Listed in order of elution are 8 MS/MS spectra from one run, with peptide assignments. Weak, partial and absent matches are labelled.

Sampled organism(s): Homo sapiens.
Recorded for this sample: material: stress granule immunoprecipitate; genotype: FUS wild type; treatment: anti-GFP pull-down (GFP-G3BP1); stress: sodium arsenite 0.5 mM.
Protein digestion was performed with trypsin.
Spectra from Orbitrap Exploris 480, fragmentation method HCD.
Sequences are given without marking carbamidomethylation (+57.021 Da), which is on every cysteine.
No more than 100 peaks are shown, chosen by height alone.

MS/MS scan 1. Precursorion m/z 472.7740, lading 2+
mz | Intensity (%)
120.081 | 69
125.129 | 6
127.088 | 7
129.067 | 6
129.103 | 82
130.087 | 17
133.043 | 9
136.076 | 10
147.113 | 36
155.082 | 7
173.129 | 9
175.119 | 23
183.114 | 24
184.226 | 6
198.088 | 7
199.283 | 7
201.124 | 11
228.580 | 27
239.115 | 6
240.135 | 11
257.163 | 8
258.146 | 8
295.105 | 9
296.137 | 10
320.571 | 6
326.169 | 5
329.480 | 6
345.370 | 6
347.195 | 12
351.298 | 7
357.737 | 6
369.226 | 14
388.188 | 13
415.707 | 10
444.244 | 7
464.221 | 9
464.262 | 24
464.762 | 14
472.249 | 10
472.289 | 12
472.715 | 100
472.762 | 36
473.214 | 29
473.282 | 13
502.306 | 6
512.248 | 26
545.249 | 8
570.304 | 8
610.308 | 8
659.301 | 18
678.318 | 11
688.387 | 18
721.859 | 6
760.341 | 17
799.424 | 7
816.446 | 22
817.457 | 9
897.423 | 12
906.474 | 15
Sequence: KQEIVAEK (75%)
Identified fragments: 129.103: y1-H2O, 130.087: y1-NH3, 147.113: y1, 240.135: b2-NH3, 257.163: b2, 258.146: y2-H2O, 347.195: y3, 464.262: prec-NH3(2+), 464.762: prec-NH3(2+)+i, 688.387: y6, 799.424: y7-NH3, 816.446: y7, 817.457: y7+i

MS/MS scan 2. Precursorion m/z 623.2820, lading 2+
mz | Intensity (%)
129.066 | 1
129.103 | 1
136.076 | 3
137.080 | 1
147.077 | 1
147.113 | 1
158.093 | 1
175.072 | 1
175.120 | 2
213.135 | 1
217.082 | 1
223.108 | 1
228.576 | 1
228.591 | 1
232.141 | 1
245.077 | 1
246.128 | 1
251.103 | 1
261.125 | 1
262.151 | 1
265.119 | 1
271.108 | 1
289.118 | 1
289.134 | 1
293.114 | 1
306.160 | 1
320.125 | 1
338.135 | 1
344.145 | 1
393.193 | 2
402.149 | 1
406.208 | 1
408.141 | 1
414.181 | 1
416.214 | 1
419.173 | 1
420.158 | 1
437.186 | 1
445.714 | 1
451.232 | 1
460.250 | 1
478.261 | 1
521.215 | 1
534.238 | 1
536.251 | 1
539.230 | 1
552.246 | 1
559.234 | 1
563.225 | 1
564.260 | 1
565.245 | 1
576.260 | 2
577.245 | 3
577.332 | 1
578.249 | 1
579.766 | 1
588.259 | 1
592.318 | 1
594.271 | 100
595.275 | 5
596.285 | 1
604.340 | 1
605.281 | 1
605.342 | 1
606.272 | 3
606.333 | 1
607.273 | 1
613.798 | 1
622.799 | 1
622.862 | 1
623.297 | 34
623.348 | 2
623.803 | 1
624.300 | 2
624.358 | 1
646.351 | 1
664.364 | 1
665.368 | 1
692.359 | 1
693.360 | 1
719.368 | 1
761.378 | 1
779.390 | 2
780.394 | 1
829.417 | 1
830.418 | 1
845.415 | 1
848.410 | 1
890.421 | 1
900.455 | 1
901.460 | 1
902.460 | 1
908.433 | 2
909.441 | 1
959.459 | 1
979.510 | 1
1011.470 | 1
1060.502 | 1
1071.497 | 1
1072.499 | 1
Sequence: not identified

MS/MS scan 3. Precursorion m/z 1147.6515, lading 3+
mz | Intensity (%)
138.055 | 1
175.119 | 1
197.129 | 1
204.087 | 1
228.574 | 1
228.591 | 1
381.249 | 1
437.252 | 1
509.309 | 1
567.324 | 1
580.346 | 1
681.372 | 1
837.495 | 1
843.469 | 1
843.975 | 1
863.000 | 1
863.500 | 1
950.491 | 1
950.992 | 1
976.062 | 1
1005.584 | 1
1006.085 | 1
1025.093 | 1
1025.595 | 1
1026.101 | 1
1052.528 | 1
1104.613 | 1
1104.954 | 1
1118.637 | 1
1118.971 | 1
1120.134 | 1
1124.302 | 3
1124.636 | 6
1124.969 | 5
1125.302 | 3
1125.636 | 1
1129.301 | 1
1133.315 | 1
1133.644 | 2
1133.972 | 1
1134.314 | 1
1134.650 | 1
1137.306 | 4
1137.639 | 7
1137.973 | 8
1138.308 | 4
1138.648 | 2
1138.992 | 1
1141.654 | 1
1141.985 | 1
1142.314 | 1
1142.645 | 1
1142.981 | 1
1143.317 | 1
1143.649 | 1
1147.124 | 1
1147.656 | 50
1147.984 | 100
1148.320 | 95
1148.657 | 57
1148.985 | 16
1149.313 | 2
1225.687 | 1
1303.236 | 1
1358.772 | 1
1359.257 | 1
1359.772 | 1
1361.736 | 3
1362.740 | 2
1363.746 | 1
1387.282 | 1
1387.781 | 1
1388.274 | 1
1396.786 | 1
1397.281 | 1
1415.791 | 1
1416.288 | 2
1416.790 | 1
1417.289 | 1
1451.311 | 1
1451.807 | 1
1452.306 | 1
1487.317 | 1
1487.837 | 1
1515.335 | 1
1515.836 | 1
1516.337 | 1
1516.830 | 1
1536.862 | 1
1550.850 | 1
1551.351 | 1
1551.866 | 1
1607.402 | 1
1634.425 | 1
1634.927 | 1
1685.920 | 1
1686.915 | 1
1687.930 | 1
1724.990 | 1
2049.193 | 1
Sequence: no peptide assigned

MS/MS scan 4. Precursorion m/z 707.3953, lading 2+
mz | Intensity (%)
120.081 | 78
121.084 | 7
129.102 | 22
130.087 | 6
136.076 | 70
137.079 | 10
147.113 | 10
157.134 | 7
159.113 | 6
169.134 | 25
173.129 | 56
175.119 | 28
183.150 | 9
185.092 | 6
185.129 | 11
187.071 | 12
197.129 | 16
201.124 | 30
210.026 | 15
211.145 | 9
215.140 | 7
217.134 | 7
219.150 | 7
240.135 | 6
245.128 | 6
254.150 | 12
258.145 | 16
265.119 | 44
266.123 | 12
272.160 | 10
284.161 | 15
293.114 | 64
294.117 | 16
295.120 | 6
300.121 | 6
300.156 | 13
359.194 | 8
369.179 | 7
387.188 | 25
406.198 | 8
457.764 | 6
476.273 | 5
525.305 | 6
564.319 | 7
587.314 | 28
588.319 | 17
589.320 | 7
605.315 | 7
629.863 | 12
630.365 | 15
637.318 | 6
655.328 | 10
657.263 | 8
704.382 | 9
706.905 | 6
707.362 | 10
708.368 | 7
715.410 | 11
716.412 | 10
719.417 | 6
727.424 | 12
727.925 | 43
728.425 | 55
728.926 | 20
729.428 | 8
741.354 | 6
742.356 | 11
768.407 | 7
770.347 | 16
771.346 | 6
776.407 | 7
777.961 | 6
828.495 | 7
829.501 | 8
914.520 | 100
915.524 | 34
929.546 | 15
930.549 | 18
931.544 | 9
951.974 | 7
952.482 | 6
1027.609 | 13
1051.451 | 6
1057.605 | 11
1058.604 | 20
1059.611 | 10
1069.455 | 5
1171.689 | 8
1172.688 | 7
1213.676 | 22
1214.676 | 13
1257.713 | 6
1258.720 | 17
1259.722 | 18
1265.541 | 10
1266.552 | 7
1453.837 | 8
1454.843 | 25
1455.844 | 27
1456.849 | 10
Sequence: SLGEIPIVESEIK (99%)
Calculated mass: 1412.7763 Da
Identified fragments: 129.102: y1-H2O, 130.087: y1-NH3, 147.113: y1, 173.129: a2, 201.124: b2, 240.135: b3-H2O, 258.145: b3, 300.156: internal LGE, 359.194: a4, 369.179: b4-H2O, 387.188: b4, 457.764: y8(2+), 476.273: y4, 605.315: y5, 655.328: internal PIVESE, 704.382: y6, 914.520: y8, 915.524: y8+i, 1027.609: y9, 1213.676: y11, 1214.676: y11+i
Probable second peptide in the scan: YEIASVPVSLQTLKPVTDR, charge 3, m/z 706.06; its peaks: 175.119: y1, 293.114: b2, 406.198: b3, 587.314: y5, 715.410: y6, 828.495: y7, 929.546: y8, 1057.605: y9, 1257.713: y11, 1453.837: y13

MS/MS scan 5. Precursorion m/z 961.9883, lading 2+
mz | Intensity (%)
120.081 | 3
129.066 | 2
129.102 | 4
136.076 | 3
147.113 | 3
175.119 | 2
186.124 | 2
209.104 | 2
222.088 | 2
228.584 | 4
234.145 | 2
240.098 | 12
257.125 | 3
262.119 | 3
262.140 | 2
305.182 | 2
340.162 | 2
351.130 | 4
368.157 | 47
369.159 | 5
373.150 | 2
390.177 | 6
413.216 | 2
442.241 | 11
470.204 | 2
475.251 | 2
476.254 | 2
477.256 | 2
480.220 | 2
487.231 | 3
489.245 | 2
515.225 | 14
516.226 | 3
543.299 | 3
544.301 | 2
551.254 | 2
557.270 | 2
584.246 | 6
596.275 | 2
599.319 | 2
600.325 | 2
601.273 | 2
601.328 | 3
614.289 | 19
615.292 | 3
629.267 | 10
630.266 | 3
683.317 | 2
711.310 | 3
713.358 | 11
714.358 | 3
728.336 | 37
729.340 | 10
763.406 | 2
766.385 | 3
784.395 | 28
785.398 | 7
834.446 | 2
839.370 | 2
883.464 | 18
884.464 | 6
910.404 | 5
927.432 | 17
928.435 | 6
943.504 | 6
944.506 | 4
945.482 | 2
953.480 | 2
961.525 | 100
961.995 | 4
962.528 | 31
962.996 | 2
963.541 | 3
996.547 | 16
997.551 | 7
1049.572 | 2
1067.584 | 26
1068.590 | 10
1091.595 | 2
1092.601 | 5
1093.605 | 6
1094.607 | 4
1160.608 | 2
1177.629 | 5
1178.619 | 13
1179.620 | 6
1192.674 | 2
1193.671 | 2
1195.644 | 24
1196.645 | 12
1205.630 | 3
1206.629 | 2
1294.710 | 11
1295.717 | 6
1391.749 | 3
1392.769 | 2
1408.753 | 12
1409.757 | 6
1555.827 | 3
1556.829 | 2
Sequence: [-17.0265]-QQQFNVQALVAVGDHASK (99%)
Calculated mass: 1921.9646 Da
Identified fragments: 120.081: imm F, 129.102: y1-H2O, 147.113: y1, 209.104: internal HA, 222.088: b2-H2O, 234.145: y2, 240.098: b2, 257.125: internal QQ, 262.119: internal FN, 305.182: y3, 340.162: a3, 351.130: b3-NH3, 368.157: b3, 369.159: b3+i, 390.177: internal QFN, 413.216: internal NVQA, 442.241: y4, 487.231: a4, 489.245: internal QFNV, 515.225: b4, 516.226: b4+i, 557.270: y5, 596.275: y6-H2O, 601.273: a5, 614.289: y6, 615.292: y6+i, 629.267: b5, 630.266: b5+i, 711.310: b6-NH3, 713.358: y7, 714.358: y7+i, 728.336: b6, 729.340: b6+i, 766.385: y8-H2O, 784.395: y8, 785.398: y8+i, 839.370: b7-NH3, 883.464: y9, 884.464: y9+i, 910.404: b8-NH3, 927.432: b8, 928.435: b8+i, 953.480: prec-NH3(2+), 961.995: prec(2+), 996.547: y10, 997.551: y10+i, 1049.572: y11-H2O, 1067.584: y11, 1068.590: y11+i, 1177.629: y12-H2O, 1178.619: y12-NH3, 1179.620: y12-NH3+i, 1195.644: y12, 1196.645: y12+i, 1294.710: y13, 1295.717: y13+i, 1408.753: y14, 1409.757: y14+i, 1555.827: y15, 1556.829: y15+i

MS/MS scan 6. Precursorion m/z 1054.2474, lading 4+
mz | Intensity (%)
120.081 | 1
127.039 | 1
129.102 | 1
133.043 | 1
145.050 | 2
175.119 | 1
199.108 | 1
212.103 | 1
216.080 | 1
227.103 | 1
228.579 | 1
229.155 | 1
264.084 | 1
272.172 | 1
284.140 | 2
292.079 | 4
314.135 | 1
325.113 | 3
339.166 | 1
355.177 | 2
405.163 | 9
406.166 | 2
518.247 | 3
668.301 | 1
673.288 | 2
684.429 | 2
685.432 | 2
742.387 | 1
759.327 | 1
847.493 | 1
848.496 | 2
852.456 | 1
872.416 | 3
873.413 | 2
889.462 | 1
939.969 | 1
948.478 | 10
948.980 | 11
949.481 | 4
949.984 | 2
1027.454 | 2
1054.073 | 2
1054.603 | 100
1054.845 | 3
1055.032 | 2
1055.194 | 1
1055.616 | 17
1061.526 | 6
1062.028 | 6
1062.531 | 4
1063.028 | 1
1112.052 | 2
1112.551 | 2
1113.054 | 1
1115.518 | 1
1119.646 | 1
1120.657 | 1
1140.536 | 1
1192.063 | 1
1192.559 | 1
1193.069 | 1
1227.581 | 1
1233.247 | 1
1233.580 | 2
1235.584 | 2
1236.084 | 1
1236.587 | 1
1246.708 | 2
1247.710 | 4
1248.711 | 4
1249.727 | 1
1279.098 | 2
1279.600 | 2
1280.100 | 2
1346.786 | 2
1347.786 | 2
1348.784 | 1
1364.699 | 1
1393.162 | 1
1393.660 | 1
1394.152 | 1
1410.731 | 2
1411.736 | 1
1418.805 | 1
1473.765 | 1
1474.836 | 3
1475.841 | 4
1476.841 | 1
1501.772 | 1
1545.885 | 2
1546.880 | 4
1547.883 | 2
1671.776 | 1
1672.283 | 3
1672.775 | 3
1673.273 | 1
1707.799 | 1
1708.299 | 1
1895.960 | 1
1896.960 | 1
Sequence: CMLLPWAPTDMLDLSSCTPEPPAEHYQAILEENKEK (99%)
Calculated mass: 4212.9516 Da
Identified fragments: 129.102: y1-H2O, 133.043: a1, 199.108: internal PT, 227.103: internal PE, 264.084: a2, 284.140: internal PW, 292.079: b2, 314.135: internal PTD, 355.177: internal PWA, 405.163: b3, 406.166: b3+i, 518.247: b4, 668.301: internal PWAPTD, 673.288: internal PTDMLD, 742.387: y12-H2O(2+), 872.416: b7, 873.413: b7+i, 889.462: y7, 939.969: y16-NH3(2+), 948.478: y16(2+), 948.980: y16(2+)+i, 949.481: y16(2+)+2i, 949.984: y16(2+)+3i, 1061.526: y18(2+), 1062.028: y18(2+)+i, 1062.531: y18(2+)+2i, 1063.028: y18(2+)+3i, 1112.052: y19(2+), 1112.551: y19(2+)+i, 1113.054: y19(2+)+2i, 1192.063: y20(2+), 1192.559: y20(2+)+i, 1193.069: y20(2+)+2i, 1235.584: y21(2+), 1236.084: y21(2+)+i, 1236.587: y21(2+)+2i, 1279.098: y22(2+), 1279.600: y22(2+)+i, 1280.100: y22(2+)+2i, 1364.699: y11, 1393.162: y24(2+), 1393.660: y24(2+)+i, 1394.152: y24(2+)+2i, 1501.772: y12, 1671.776: y29(2+), 1672.283: y29(2+)+i, 1672.775: y29(2+)+2i, 1673.273: y29(2+)+3i, 1895.960: y16, 1896.960: y16+i

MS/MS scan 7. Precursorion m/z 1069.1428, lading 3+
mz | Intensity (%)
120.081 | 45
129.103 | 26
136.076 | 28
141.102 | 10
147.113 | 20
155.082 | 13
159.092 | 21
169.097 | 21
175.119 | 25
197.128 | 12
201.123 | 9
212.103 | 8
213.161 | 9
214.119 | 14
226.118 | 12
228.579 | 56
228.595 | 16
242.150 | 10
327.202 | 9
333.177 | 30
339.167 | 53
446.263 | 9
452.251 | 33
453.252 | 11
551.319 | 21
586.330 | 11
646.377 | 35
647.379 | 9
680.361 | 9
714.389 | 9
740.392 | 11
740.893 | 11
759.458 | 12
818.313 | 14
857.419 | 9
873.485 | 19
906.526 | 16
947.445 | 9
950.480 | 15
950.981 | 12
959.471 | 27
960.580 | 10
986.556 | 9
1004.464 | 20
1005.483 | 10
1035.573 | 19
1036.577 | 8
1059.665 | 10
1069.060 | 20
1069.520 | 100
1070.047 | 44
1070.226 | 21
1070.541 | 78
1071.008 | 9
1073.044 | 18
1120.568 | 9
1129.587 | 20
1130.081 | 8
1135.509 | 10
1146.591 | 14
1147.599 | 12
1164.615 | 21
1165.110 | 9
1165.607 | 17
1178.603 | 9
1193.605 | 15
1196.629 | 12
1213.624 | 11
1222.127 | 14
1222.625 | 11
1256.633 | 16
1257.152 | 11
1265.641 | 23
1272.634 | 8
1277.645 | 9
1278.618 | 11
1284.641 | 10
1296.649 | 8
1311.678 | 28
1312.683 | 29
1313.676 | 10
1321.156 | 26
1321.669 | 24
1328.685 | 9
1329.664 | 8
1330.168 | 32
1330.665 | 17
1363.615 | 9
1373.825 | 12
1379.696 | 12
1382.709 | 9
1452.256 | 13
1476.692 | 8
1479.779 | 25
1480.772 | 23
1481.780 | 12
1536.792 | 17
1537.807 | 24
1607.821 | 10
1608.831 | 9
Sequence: AGQSSEEEMYNNEEAGPAFEEFLSLIGEK (99%)
Calculated mass: 3204.4081 Da
Identified fragments: 120.081: imm F, 129.103: y1-H2O, 136.076: imm Y, 147.113: y1, 226.118: internal AGP, 333.177: y3, 446.263: y4, 646.377: y6, 647.379: y6+i, 740.392: y13(2+), 740.893: y13(2+)+i, 759.458: y7, 818.313: b8, 906.526: y8, 1035.573: y9, 1036.577: y9+i, 1146.591: y10-H2O, 1147.599: y10-H2O+i, 1164.615: y10, 1311.678: y11, 1312.683: y11+i, 1313.676: y11+2i, 1382.709: y12, 1479.779: y13, 1480.772: y13+i, 1481.780: y13+2i, 1536.792: y14, 1537.807: y14+i, 1607.821: y15, 1608.831: y15+i

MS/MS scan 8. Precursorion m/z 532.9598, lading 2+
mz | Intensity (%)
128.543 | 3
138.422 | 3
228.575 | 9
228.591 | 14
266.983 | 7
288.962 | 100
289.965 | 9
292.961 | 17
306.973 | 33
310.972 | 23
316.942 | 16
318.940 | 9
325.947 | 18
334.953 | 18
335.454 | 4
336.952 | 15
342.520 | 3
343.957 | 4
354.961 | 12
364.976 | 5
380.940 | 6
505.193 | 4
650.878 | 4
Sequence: no confident match